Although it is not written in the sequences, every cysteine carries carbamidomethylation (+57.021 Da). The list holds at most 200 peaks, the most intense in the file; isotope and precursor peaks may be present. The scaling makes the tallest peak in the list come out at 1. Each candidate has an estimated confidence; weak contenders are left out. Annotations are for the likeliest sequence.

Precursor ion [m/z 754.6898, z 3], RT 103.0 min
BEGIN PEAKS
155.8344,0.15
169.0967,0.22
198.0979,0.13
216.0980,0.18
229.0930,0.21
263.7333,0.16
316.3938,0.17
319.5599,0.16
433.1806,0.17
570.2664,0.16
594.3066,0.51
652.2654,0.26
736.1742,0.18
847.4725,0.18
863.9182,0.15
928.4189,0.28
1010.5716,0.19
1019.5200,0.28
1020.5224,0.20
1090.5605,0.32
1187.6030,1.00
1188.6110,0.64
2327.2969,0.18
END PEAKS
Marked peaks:
847.4725: y8
1019.5200: y10
1090.5605: y11
1187.6030: y12
594.3066: y12^2
229.0930: b2
652.2654: b7-NH3
169.0967: int PA
216.0980: int TN
1020.5224: y10 13C
1188.6110: y12 13C
Ranking:
1. NNPTNAGFCVPAGDCLGTGVLK	60%
2. another sequence or form	40%
Observed mass: 2261.048 Da

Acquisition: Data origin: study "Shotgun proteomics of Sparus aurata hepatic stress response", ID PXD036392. The origin of the sample is Sparus aurata. Conditions of this sample: material: liver; trial: net handling; time: 45 days. Digested with trypsin. The spectra were recorded on Q Exactive.